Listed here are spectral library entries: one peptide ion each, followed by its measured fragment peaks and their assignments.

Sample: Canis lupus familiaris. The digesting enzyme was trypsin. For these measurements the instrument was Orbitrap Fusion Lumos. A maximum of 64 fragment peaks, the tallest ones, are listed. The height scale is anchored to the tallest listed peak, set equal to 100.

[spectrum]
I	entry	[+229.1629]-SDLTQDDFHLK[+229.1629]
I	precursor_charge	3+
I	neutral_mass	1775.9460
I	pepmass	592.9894
|ProductMz|I|label|
|:---|:---|:---|
|101.071|9|imm Q|
|102.055|7||
|110.071|37|imm H|
|120.080|13|imm F|
|175.119|8||
|200.103|11||
|223.155|5|HL-CO internal|
|230.170|30|cleaved tag|
|251.150|7|HL internal|
|255.145|23||
|272.172|17||
|285.134|12|FH internal|
|301.207|5||
|314.679|5||
|317.202|4|b1|
|351.187|7||
|376.276|60|y1|
|378.708|5||
|387.248|5|y4^2|
|402.214|4||
|419.240|11||
|430.250|12||
|432.229|26|b2|
|450.735|4||
|471.349|4|y2-H2O|
|489.360|87|y2|
|490.324|6||
|501.288|33||
|506.272|30||
|543.858|5||
|545.314|26|b3|
|571.336|4||
|602.335|14||
|619.358|27||
|626.419|53|y3|
|628.350|5|b4-H2O|
|630.330|100||
|630.803|4||
|644.805|5|b9^2|
|646.361|19|b4|
|673.373|7|y9^2|
|683.356|4||
|701.368|31||
|718.394|4||
|730.391|7||
|746.428|4|a5|
|748.400|29||
|773.487|5|y4|
|774.418|6|b5|
|801.432|7||
|829.425|23||
|859.434|6||
|877.442|26||
|889.446|15|b6|
|900.466|7||
|948.478|22||
|986.470|5|b7-H2O|
|987.445|6|b7-NH3|
|1004.474|60|b7|
|1059.508|4||
|1076.534|4||
|1123.543|10|a8|
|1151.545|17|b8|
|1184.630|4||
Assignment confidence: very strong

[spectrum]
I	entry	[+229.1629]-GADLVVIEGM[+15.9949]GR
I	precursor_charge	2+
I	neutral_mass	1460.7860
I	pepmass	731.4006
|ProductMz|I|label|
|:---|:---|:---|
|102.142|2||
|110.071|4||
|112.348|2||
|113.522|2||
|122.886|3||
|136.076|4||
|147.956|6||
|147.965|7||
|147.975|14||
|147.984|7||
|147.994|5||
|159.091|3||
|159.222|3||
|173.150|4||
|175.119|10|y1|
|193.240|3||
|204.738|3||
|206.678|3||
|230.158|3||
|230.170|37|cleaved tag|
|232.140|5|y2|
|241.943|3||
|248.180|5||
|272.086|3||
|279.695|4||
|298.106|4||
|320.174|4||
|348.335|4||
|353.086|20||
|354.064|4||
|358.229|5|b2|
|362.057|4||
|365.139|3||
|371.097|27||
|372.199|8|y4-CH4SO|
|376.275|13||
|398.107|8||
|415.251|4||
|432.032|4||
|440.202|4||
|473.255|15|b3|
|586.340|12|b4|
|614.327|4|y6-CH4SO|
|634.380|4||
|656.381|6||
|657.415|6|a5|
|659.430|8||
|678.391|4||
|685.408|11|b5|
|687.426|7||
|699.402|100|precursor-CH4SO^2|
|784.477|12|b6|
|897.565|5|b7|
|925.548|10|y9-CH4SO|
|1026.618|5||
|1094.526|5||
|1239.664|4||
|1241.673|6||
|1242.681|13||
Assignment confidence: very strong

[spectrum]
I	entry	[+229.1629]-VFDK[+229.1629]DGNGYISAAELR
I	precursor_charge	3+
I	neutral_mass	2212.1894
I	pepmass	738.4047
|ProductMz|I|label|
|:---|:---|:---|
|156.113|4||
|158.092|4|y1-NH3|
|173.149|8||
|175.119|26|y1|
|186.153|5||
|230.170|71|cleaved tag|
|271.177|9|y2-NH3|
|288.203|42|y2|
|301.244|17|a1|
|315.260|6||
|329.239|20|b1|
|343.255|16||
|376.276|15||
|442.323|7||
|473.293|5|DK[+229.1629] internal|
|473.329|4||
|476.307|5|b2|
|488.286|4|y4|
|489.361|5||
|496.322|5||
|560.826|5|b6^2|
|591.334|23|b3|
|603.850|5||
|632.362|4||
|658.397|8||
|719.377|4|b9-NH3^2|
|729.459|7||
|759.437|7|y7|
|908.503|6||
|950.003|4||
|963.495|4||
|964.006|14||
|979.524|5|y9|
|1028.046|4||
|1034.609|9||
|1063.620|27|b5|
|1093.574|4|y10|
|1133.684|5||
|1150.585|29|y11|
|1234.687|9|b7|
|1265.608|7|y12|
|1291.704|28|b8|
|1320.805|15||
|1426.775|16|a9|
|1454.771|22|b9|
|1467.750|4||
|1475.926|100||
|1567.858|9|b10|
|1622.874|13|y13|
|1636.879|7|b11-H2O|
|1654.888|8|b11|
|1707.918|8|b12-H2O|
|1725.924|7|b12|
|1728.816|3||
|1730.848|4||
|1737.898|4|y14|
|1796.961|6|b13|
|1828.900|4||
|1884.966|13|y15|
|1902.972|4||
|1984.042|4||
|2039.067|6||
|2056.078|14||
|2196.191|11||
Assignment confidence: very strong